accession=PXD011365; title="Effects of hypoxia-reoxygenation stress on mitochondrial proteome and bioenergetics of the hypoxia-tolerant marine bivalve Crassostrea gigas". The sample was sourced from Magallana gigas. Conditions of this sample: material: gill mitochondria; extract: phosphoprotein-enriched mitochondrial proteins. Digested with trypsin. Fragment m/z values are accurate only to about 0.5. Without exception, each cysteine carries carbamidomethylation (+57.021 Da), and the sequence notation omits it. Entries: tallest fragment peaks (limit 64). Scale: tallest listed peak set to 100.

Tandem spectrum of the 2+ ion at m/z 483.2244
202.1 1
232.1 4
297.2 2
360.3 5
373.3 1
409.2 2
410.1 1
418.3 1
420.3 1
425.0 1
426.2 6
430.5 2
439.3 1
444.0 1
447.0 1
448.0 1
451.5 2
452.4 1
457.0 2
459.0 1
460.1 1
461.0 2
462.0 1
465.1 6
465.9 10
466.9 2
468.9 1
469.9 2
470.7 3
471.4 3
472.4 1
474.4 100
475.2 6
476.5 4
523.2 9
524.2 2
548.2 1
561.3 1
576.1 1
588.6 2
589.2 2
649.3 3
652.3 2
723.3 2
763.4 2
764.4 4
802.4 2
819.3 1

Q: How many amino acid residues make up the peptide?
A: Number of residues: 8.

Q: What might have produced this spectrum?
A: QNAEYQGR (0.99)

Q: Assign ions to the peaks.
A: parent-H2O++ = 474.4; y4 = 523.2; b4-NH3 = 426.2; y3 = 360.3; y2 = 232.1; y5 = 652.3; y6 = 723.3; b5-NH3 = 589.2; a7 = 763.4; y4 M+1 = 524.2